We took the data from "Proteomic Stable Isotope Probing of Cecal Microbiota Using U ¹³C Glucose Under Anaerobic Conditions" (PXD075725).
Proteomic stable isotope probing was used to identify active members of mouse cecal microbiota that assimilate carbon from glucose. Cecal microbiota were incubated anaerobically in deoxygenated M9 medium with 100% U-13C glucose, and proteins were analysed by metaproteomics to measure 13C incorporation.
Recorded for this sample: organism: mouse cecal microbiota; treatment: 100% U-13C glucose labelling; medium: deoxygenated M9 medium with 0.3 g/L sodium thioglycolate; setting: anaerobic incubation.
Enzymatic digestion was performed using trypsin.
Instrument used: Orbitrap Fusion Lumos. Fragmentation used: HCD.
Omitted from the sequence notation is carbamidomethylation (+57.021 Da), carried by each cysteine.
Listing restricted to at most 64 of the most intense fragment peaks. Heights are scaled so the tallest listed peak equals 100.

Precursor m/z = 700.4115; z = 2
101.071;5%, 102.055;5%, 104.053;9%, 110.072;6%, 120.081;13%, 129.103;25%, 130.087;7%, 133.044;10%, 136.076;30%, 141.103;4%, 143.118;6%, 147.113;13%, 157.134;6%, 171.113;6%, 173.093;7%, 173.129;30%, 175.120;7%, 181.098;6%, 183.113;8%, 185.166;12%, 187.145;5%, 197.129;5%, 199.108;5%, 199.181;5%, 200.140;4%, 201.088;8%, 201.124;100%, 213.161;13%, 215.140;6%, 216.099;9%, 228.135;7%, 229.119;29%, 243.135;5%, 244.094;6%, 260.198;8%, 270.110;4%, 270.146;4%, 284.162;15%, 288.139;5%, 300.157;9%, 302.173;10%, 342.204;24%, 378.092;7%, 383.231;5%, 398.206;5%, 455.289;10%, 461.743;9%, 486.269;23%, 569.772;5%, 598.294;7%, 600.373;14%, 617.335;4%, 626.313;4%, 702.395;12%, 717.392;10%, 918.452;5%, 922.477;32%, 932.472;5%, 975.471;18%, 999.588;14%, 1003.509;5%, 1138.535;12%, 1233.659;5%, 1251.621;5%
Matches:
  SLTVSAQLPKDLK, near certain, 99%
Modified residues: none; Mass error: +0.2 ppm; Share of listed intensity explained: 35%; Bonds covered: 6 of 12
Explained peaks: 101.071 [imm. Q] | 129.103 [y1-H2O] | 130.087 [y1-NH3] | 147.113 [y1] | 173.129 [a2] | 183.113 [b2-H2O] | 201.124 [b2] | 260.198 [y2] | 284.162 [b3-H2O] | 302.173 [b3] | 383.231 [b4-H2O] | 600.373 [y5] | 999.588 [y9]
Probably mixed in: DLAENTSILYGGSCKPGNAK/3 at m/z 699.01, with 229.119 [b2] | 300.157 [b3] | 486.269 [y5] | 918.452 [y9] | 975.471 [y10] | 1138.535 [y11] | 1251.621 [y12]